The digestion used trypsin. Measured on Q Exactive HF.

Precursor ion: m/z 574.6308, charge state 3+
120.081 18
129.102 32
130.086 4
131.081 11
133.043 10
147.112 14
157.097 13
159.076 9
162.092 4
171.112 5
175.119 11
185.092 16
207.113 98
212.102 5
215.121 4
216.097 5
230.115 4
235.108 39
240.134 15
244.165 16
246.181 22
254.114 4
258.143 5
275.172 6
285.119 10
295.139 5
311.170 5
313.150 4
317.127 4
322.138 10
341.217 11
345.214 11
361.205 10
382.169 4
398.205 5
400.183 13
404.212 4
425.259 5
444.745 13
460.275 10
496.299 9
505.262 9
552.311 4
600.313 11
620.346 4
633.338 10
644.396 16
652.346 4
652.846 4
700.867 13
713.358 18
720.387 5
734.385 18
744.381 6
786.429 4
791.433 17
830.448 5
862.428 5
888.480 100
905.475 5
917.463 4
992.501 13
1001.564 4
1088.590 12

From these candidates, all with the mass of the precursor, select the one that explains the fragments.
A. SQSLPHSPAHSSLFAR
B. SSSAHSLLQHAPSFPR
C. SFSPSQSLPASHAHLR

Option C: SFSPSQSLPASHAHLR. A count of matched b and y ions gives 4 for A, 1 for B and 14 for C.

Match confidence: confident, 99%
Explained peaks: y1+ = 175.119 | y3+ = 425.259 | y4+ = 496.299 | y6+ = 720.387 | y7+ = 791.433 | y8+ = 888.480 | y8++ = 444.745 | y9+ = 1001.564 | y10+ = 1088.590 | y12++ = 652.346 | y13++ = 700.867 | y14++ = 744.381 | b2+ = 235.108 | b3+ = 322.138 | y11-NH3++ = 600.313 | a2+ = 207.113 | internal-AS-CO = 131.081 | internal-SP-CO = 157.097 | internal-AS = 159.076 | internal-SP = 185.092 | internal-SQ = 216.097 | internal-PSQ-H2O = 295.139 | internal-PSQ = 313.150 | internal-SPSQ = 400.183 | immonium F = 120.081 | y12++ 13C = 652.846